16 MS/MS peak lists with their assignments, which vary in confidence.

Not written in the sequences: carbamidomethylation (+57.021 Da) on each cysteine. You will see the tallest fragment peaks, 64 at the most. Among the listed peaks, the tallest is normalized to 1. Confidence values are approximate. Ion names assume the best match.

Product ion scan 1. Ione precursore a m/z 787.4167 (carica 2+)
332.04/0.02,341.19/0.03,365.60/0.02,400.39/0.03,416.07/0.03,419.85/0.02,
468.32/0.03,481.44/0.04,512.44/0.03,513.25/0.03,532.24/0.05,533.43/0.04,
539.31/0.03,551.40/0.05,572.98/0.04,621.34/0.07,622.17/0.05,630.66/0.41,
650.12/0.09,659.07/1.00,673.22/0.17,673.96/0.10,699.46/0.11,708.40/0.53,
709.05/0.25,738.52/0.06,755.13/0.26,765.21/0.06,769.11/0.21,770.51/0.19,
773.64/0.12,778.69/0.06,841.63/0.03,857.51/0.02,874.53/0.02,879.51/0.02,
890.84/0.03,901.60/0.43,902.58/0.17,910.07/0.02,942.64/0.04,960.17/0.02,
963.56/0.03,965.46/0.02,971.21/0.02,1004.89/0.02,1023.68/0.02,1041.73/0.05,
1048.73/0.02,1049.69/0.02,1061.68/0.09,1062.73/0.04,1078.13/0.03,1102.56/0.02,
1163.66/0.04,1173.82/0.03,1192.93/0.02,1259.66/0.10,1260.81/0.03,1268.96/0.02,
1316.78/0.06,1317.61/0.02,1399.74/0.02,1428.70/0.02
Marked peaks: 901.60 y9, 1061.68 y10, 1259.66 y12, 630.66 y12++, 1316.78 y13, 659.07 y13++, 708.40 y14++, 513.25 b6, 673.22 b7, 770.51 b8, 841.63 b9, 942.64 b10, 1041.73 b11, 650.12 y13-H2O++, 699.46 y14-H2O++, 1023.68 b11-H2O, 902.58 y9 isotope, 1062.73 y10 isotope, 1260.81 y12 isotope, 1317.61 y13 isotope
ID: SAVGPTCPATVSSLVK
Match confidence: 99%
Matched intensity: 63%
Residues the ladder does not order: S1-A2, P5-T6, S12-K16

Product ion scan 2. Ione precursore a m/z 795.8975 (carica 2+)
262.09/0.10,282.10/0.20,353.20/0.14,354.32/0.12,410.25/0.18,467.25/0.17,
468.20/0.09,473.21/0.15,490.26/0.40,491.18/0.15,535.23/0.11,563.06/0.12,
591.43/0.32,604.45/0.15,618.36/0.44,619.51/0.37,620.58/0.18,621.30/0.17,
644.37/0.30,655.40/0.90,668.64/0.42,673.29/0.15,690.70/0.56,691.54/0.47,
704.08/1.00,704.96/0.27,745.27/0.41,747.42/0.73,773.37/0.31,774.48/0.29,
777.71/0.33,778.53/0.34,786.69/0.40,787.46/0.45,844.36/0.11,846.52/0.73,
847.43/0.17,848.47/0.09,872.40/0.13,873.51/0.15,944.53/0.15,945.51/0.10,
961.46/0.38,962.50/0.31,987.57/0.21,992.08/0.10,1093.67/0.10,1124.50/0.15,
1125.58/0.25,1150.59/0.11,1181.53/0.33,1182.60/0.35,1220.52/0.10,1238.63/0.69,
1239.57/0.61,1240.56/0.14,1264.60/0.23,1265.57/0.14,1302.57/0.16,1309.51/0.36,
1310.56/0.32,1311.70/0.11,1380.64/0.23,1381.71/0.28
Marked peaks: 262.09 y2, 490.26 y4, 618.36 y5, 747.42 y6, 846.52 y7, 961.46 y8, 1124.50 y9, 563.06 y9++, 1181.53 y10, 591.43 y10++, 1238.63 y11, 1309.51 y12, 655.40 y12++, 1380.64 y13, 282.10 b3, 353.20 b4, 410.25 b5, 467.25 b6, 745.27 b8, 844.36 b9, 473.21 y4-NH3, 944.53 y8-NH3, 786.69 p-H2O++, 491.18 y4 isotope, 847.43 y7 isotope, 945.51 y8-NH3 isotope, 1239.57 y11 isotope, 1310.56 y12 isotope
ID: [Delta:H(2)C(2)]-ALAAGGYDVEKNNSR
Match confidence: 90%
Matched intensity: 50%
Residues the ladder does not order: A1-L2, S14-R15

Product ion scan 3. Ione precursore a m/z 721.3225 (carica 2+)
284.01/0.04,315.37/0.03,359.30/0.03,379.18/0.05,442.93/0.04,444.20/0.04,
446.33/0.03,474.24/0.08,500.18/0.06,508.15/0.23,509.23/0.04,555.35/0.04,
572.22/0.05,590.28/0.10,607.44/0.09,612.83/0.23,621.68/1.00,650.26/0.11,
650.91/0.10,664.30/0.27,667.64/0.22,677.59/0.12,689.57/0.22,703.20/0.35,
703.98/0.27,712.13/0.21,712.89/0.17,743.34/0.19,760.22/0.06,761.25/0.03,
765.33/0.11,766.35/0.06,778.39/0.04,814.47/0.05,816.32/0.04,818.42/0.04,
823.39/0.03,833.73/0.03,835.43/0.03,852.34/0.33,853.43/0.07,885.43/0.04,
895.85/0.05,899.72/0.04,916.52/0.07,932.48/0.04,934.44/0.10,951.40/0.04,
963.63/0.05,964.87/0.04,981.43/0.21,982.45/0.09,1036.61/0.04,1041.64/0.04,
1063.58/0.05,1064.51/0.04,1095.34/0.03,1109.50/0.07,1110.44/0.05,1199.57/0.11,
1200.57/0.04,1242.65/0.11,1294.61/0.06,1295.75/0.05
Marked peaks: 379.18 y3, 508.15 y4, 607.44 y5, 664.30 y6, 765.33 y7, 852.34 y8, 981.43 y9, 1109.50 y10, 555.35 y10++, 650.26 y11++, 590.28 b5, 778.39 b7, 934.44 b9, 1063.58 b10, 444.20 b4-NH3, 572.22 b5-H2O, 818.42 b8-NH3, 916.52 b9-H2O, 712.13 p-H2O++, 509.23 y4 isotope, 766.35 y7 isotope, 853.43 y8 isotope, 982.45 y9 isotope, 1110.44 y10 isotope
ID: AAW[Trp->Kynurenin]QESTGVEM[Oxidation]GR
Match confidence: 90%
Matched intensity: 37%
Residues the ladder does not order: M11-R13

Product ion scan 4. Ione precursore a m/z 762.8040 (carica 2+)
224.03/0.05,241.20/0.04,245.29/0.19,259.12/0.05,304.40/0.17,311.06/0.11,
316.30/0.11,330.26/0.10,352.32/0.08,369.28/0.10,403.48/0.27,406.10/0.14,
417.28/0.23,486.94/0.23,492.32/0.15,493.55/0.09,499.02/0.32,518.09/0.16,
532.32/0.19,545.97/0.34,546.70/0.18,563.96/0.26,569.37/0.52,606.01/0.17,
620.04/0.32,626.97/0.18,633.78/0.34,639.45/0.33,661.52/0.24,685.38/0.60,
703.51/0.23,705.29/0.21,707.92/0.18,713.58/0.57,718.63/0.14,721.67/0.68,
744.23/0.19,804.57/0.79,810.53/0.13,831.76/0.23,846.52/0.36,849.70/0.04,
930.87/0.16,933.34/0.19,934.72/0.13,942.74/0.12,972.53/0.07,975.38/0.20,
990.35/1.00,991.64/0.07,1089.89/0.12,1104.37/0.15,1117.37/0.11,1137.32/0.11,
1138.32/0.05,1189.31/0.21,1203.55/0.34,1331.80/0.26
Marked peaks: 304.40 y2, 403.48 y3, 532.32 y4, 661.52 y5, 804.57 y6, 990.35 y8, 569.37 y9++, 633.78 y10++, 259.12 b2, 972.53 y8-H2O, 241.20 b2-H2O, 703.51 b6-H2O, 846.52 b7-H2O, 975.38 b8-H2O, 1203.55 b10-H2O
ID: EEEM[Oxidation]GEE[Methyl]EEVER
Match confidence: 80%
Other contenders: anything else [20%]

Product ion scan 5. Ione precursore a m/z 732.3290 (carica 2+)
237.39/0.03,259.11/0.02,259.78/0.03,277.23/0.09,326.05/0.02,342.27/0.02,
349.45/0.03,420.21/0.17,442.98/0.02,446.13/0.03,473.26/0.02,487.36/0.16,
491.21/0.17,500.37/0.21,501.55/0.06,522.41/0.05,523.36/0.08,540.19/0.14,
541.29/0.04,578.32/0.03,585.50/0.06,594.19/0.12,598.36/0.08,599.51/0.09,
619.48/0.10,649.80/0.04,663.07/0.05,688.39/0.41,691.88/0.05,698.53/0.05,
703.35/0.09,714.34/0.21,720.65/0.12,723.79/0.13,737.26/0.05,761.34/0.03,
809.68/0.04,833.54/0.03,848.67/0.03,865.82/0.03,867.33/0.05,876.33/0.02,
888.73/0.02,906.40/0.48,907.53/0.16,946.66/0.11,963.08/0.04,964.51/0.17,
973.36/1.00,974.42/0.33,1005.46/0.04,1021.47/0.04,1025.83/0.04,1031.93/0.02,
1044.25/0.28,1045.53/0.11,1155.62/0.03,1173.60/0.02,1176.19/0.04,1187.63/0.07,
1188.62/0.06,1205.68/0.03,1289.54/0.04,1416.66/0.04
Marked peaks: 598.36 y4, 761.34 y5, 973.36 y7, 487.36 y7++, 1187.63 y9, 594.19 y9++, 277.23 b2, 420.21 b3, 491.21 b4, 703.35 b6, 1289.54 b10, 259.11 b2-H2O, 473.26 b4-H2O, 974.42 y7 isotope, 1188.62 y9 isotope
ID: FEE[Methyl]APDYM[Oxidation]YLR
Match confidence: 90%
Matched intensity: 38%
Residues the ladder does not order: F1-E2, P5-D6, M8-L10

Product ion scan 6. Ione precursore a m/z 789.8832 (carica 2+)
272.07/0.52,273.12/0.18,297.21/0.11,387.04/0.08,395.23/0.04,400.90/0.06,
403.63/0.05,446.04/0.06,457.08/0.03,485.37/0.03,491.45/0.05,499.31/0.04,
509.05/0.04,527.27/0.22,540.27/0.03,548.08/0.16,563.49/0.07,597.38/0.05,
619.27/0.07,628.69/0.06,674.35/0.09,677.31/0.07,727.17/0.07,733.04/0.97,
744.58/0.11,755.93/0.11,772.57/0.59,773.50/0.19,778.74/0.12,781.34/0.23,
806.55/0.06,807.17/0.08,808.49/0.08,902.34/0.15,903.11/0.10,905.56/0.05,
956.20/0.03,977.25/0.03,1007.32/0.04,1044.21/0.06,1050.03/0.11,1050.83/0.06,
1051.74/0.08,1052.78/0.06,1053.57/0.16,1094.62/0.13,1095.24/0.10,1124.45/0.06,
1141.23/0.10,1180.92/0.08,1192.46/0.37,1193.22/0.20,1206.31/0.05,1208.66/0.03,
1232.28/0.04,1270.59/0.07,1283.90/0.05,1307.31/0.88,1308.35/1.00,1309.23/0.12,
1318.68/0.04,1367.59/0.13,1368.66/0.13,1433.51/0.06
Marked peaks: 272.07 y2, 387.04 y3, 677.31 y5, 1270.59 y10, 1367.59 y11, 733.04 y12++, 527.27 b6, 674.35 b7, 902.34 b9, 1192.46 b11, 1307.31 b12, 509.05 b6-H2O, 499.31 a6, 1368.66 y11 isotope
ID: GGPPFAFVEFE[Methyl]DPR
Match confidence: 85%
Other contenders: anything else [15%]
Matched intensity: 40%
Residues the ladder does not order: F5-A6, V8-E9, F10-E11, P13-R14

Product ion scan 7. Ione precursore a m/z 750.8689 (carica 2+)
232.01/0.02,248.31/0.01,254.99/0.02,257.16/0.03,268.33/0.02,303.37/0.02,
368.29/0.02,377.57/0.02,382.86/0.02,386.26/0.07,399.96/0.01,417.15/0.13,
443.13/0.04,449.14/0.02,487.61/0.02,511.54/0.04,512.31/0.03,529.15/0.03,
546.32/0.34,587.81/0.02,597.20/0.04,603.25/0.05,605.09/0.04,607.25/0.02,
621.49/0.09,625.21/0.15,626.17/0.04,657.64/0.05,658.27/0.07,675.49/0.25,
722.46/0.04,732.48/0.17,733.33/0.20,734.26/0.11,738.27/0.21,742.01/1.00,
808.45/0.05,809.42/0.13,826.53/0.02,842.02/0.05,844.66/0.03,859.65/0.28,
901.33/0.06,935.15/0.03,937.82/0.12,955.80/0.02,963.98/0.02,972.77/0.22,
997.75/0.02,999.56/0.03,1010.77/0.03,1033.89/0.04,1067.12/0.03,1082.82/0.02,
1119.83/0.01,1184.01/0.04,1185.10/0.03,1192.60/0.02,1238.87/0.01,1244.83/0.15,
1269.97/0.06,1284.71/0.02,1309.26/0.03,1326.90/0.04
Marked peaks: 303.37 y2, 417.15 y3, 546.32 y4, 675.49 y5, 859.65 y7, 972.77 y8, 1244.83 y10, 257.16 b2, 386.26 b3, 1326.90 b11, 368.29 b3-H2O, 511.54 b4-H2O, 625.21 b5-NH3, 808.45 b7-H2O, 809.42 b7-NH3, 937.82 b8-H2O, 742.01 p-H2O++, 626.17 b5-NH3 isotope
ID: QQEE[Methyl]LLAEENQR
Match confidence: 70%
Other contenders: QQE[Methyl]ELLAEENQR [20%]

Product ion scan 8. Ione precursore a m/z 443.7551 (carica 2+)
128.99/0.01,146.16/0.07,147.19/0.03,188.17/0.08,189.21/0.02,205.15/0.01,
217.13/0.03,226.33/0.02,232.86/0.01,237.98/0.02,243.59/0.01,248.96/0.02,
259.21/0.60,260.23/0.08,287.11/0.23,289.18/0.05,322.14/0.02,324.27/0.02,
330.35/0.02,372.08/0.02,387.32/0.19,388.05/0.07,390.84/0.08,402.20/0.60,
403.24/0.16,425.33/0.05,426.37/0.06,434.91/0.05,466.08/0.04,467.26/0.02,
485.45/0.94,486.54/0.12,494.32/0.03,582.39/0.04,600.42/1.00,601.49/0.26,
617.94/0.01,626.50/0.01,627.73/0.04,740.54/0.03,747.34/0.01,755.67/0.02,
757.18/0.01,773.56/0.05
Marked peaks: 485.45 y4, 600.42 y5, 287.11 b2, 402.20 b3, 740.54 b6, 582.39 y5-H2O, 259.21 a2, 434.91 p-H2O++, 403.24 b3 isotope, 486.54 y4 isotope, 601.49 y5 isotope
ID: [Delta:H(2)C(2)]-LFDPQLK
Match confidence: 70%
Other contenders: anything else [30%]

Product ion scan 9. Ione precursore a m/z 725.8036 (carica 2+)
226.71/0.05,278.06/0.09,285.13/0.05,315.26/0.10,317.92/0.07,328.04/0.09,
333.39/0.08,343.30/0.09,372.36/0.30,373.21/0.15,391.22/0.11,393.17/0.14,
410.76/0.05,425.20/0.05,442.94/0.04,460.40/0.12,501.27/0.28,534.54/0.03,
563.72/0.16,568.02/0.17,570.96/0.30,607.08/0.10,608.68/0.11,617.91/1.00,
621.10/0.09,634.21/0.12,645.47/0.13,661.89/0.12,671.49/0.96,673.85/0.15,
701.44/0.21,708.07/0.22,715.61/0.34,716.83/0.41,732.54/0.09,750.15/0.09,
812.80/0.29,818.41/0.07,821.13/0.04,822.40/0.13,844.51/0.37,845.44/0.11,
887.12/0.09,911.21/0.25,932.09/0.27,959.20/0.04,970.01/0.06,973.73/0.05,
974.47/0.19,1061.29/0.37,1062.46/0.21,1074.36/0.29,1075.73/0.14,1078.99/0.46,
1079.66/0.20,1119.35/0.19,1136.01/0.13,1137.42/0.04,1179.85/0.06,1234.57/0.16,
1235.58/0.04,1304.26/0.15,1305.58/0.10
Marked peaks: 315.26 y3, 372.36 y4, 501.27 y5, 701.44 y7, 844.51 y8, 973.73 y9, 1074.36 y10, 1234.57 y11, 617.91 y11++, 607.08 b5, 750.15 b6, 821.13 b7, 460.40 b4-H2O, 1061.29 b9-H2O, 716.83 p-H2O++, 845.44 y8 isotope, 1062.46 b9-H2O isotope, 1235.58 y11 isotope
ID: SECTEE[Methyl]AEEGPAK
Match confidence: 85%
Other contenders: anything else [15%]
Matched intensity: 38%
Residues the ladder does not order: S1-E2, P11-K13

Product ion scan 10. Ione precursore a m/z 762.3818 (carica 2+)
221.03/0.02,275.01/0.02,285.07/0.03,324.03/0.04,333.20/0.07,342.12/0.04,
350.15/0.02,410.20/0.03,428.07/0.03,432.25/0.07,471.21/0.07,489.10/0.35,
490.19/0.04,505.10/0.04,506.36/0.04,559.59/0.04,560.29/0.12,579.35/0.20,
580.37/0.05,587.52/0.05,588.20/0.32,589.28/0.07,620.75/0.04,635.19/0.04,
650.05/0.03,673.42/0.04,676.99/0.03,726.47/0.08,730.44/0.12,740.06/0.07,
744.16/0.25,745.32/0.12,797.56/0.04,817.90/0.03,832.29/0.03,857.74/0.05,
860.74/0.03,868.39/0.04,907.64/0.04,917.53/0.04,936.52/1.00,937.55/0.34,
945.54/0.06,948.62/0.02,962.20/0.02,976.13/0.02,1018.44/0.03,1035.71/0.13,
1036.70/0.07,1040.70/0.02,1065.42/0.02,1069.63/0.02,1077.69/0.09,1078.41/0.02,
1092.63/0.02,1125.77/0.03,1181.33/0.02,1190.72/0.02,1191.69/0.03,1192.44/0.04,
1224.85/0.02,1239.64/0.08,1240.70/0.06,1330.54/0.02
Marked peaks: 333.20 y3, 432.25 y4, 579.35 y5, 936.52 y8, 1035.71 y9, 1239.64 y11, 285.07 b2, 342.12 b3, 489.10 b4, 588.20 b5, 832.29 b7, 945.54 b8, 1092.63 b9, 1191.69 b10, 324.03 b3-H2O, 471.21 b4-H2O, 560.29 a5, 490.19 b4 isotope, 580.37 y5 isotope, 589.28 b5 isotope, 937.55 y8 isotope, 1036.70 y9 isotope, 1240.70 y11 isotope
ID: [Delta:H(2)C(2)]-EEGM[Oxidation]VPFIFVGTR
Match confidence: 85%
Other contenders: anything else [15%]
Matched intensity: 65%
Residues the ladder does not order: E1-E2, P6-F7, G11-R13

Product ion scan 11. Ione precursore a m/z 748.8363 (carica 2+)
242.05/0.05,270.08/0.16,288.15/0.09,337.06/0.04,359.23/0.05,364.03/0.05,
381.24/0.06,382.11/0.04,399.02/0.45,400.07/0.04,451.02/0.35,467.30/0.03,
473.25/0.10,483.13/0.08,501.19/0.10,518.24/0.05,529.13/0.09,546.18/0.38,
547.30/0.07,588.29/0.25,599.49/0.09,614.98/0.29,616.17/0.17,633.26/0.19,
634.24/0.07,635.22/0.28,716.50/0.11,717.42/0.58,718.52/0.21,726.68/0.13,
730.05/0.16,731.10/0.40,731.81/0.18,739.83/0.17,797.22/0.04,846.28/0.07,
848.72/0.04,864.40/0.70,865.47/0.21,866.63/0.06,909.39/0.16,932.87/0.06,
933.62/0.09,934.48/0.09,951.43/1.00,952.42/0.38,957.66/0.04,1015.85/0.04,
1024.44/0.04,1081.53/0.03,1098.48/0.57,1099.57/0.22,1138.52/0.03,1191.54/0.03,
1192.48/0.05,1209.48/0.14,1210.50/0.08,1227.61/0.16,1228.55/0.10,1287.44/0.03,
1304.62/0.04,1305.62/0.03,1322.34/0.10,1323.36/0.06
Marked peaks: 288.15 y2, 359.23 y3, 473.25 y4, 588.29 y5, 717.42 y6, 864.40 y7, 951.43 y8, 1098.48 y9, 1227.61 y10, 270.08 b2, 399.02 b3, 546.18 b4, 633.26 b5, 909.39 b7, 1024.44 b8, 1138.52 b9, 1209.48 b10, 467.30 y8-H2O++, 1081.53 y9-NH3, 381.24 b3-H2O, 529.13 b4-NH3, 1191.54 b10-H2O, 1192.48 b10-NH3, 1304.62 b11-H2O, 242.05 a2, 518.24 a4, 739.83 p-H2O++, 400.07 b3 isotope, 547.30 b4 isotope, 634.24 b5 isotope, 718.52 y6 isotope, 865.47 y7 isotope, 952.42 y8 isotope, 1099.57 y9 isotope, 1228.55 y10 isotope
ID: [Delta:H(2)C(2)]-ENEFSFEDNAIR
Match confidence: 90%
Matched intensity: 68%
Residues the ladder does not order: E1-N2, I11-R12

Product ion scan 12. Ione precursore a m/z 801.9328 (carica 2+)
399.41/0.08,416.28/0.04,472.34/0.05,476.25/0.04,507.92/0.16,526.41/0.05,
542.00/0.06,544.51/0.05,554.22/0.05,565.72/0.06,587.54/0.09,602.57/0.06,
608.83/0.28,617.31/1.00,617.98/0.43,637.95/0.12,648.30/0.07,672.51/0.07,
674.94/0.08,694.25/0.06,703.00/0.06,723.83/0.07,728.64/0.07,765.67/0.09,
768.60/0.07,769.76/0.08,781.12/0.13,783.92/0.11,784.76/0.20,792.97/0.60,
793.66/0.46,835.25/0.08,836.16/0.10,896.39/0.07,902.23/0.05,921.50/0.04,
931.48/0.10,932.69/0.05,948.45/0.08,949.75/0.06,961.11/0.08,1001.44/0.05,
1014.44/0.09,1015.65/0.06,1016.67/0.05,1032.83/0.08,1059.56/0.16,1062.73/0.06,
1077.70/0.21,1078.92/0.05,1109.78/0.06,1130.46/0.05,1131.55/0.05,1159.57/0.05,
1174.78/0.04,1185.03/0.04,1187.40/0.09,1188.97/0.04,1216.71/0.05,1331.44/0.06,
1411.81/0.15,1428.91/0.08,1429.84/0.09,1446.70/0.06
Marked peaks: 416.28 y3, 544.51 y4, 672.51 y5, 835.25 y6, 948.45 y7, 1077.70 y8, 617.31 y9++, 674.94 y10++, 768.60 b6, 931.48 b7, 1059.56 b8, 1187.40 b9, 1428.91 b11, 1216.71 y9-NH3, 1411.81 b11-NH3, 1159.57 a9, 792.97 p-H2O++, 1429.84 b11 isotope
ID: [Acetyl]-VIDRELYQQLQR
Match confidence: 75%
Other contenders: anything else [25%]

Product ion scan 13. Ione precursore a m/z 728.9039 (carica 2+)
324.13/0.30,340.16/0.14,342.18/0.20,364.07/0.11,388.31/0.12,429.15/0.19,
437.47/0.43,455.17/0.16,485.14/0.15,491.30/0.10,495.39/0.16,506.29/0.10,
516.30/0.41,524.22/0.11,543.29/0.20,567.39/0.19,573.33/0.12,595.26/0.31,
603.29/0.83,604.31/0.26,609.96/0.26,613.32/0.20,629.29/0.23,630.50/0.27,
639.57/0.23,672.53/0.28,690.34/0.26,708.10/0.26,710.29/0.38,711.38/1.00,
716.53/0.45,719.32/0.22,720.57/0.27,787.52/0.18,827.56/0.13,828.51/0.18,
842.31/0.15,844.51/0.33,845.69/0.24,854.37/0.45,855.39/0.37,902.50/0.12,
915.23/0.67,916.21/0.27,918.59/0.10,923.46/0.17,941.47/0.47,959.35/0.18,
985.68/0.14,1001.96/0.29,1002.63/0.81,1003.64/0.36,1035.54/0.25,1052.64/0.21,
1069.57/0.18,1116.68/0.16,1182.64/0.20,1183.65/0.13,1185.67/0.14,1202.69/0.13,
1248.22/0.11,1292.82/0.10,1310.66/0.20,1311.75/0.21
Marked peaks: 388.31 y3, 516.30 y4, 603.29 y5, 716.53 y6, 844.51 y7, 915.23 y8, 1002.63 y9, 1202.69 y11, 342.18 b3, 455.17 b4, 613.32 b6, 854.37 b8, 941.47 b9, 1069.57 b10, 1182.64 b11, 1310.66 b12, 1185.67 y11-NH3, 324.13 b3-H2O, 524.22 b5-H2O, 595.26 b6-H2O, 923.46 b9-H2O, 604.31 y5 isotope, 916.21 y8 isotope, 1003.64 y9 isotope, 1183.65 b11 isotope
ID: [Delta:H(2)C(2)]-IDSLSAQLSQLQK
Match confidence: 85%
Other contenders: anything else [15%]
Matched intensity: 47%
Residues the ladder does not order: I1-D2

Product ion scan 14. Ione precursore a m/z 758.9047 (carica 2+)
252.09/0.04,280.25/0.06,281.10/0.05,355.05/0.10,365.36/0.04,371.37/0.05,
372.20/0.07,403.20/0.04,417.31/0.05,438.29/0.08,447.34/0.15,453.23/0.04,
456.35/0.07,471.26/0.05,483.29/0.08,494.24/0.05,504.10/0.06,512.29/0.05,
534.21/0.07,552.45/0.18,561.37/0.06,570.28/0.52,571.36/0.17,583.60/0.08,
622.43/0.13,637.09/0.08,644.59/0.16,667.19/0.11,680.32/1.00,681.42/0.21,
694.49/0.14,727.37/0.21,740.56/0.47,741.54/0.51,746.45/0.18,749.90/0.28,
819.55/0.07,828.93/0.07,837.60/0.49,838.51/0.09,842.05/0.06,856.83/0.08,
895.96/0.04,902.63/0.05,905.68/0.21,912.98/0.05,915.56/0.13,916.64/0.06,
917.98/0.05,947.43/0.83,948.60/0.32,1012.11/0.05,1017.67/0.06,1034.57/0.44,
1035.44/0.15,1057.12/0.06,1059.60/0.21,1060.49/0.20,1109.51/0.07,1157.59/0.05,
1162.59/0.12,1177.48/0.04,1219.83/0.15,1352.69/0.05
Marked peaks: 680.32 y6, 947.43 y9, 1034.57 y10, 1162.59 y11, 355.05 b4, 483.29 b5, 570.28 b6, 837.60 b9, 280.25 b3-H2O, 819.55 b9-H2O, 1352.69 b14-H2O, 667.19 b7 or y13++, 749.90 p-H2O++, 571.36 b6 isotope, 681.42 y6 isotope, 838.51 b9 isotope, 948.60 y9 isotope, 1035.44 y10 isotope
ID: [Delta:H(2)C(2)]-ASIGQSPGLPSTTFK
Match confidence: 80%
Other contenders: anything else [20%]

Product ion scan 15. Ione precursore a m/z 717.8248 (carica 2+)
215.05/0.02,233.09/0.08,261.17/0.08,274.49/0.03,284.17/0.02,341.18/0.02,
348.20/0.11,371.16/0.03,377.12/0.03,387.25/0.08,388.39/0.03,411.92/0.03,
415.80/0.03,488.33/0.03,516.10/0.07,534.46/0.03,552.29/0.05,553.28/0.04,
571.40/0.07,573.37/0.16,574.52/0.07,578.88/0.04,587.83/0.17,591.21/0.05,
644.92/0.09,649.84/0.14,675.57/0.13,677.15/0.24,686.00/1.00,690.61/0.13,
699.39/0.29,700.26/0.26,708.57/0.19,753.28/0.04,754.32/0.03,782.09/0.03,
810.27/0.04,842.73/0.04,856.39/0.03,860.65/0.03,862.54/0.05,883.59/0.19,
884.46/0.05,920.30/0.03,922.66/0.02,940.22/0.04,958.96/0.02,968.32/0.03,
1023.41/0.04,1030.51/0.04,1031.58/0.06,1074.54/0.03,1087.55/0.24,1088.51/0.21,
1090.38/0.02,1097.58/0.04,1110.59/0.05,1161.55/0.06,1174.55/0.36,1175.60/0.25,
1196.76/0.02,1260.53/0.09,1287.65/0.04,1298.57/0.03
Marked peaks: 573.37 y5, 1030.51 y8, 1087.55 y9, 1174.55 y10, 587.83 y10++, 1287.65 y11, 261.17 b2, 348.20 b3, 699.39 b6, 1161.55 b10, 1260.53 b11, 233.09 a2, 377.12 a4, 574.52 y5 isotope, 1175.60 y10 isotope
ID: M[Oxidation]ISGMYM[Dioxidation]GELVR
Match confidence: 70%
Other contenders: M[Oxidation]ISGM[Dioxidation]YMGELVR [15%]

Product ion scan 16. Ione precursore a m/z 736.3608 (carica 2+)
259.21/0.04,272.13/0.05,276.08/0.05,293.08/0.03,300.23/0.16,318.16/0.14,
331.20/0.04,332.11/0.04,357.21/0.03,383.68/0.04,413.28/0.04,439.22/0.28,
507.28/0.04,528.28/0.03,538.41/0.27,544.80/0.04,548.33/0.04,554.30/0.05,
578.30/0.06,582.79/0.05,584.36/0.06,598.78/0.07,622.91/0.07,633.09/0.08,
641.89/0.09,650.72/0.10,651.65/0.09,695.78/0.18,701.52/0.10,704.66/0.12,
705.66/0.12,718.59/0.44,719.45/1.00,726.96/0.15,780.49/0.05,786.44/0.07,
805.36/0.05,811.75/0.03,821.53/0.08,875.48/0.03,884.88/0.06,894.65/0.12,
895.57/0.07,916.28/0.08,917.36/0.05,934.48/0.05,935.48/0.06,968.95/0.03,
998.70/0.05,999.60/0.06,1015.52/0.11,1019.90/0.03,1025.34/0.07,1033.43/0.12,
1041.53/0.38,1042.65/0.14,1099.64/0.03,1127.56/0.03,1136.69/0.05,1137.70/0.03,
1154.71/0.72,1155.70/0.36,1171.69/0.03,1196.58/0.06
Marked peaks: 276.08 y2, 439.22 y3, 538.41 y4, 780.49 y6, 894.65 y7, 1041.53 y8, 1154.71 y9, 641.89 y10++, 318.16 b2, 578.30 b4, 821.53 b6, 934.48 b7, 1033.43 b8, 1196.58 b9, 259.21 y2-NH3, 1136.69 y9-H2O, 633.09 y10-H2O++, 300.23 b2-H2O, 413.28 b3-H2O, 1015.52 b8-H2O, 895.57 y7 isotope, 1042.65 y8 isotope, 1155.70 y9 isotope
ID: [Acetyl]-FQIM[Oxidation]NEIVYEK
Match confidence: 75%
Other contenders: anything else [25%]

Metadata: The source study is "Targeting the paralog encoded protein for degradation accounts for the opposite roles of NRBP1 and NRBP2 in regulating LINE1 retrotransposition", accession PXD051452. The sample analysed here came from Homo sapiens. Protease used: trypsin. MS2 resolution: low (0.5 m/z tolerance).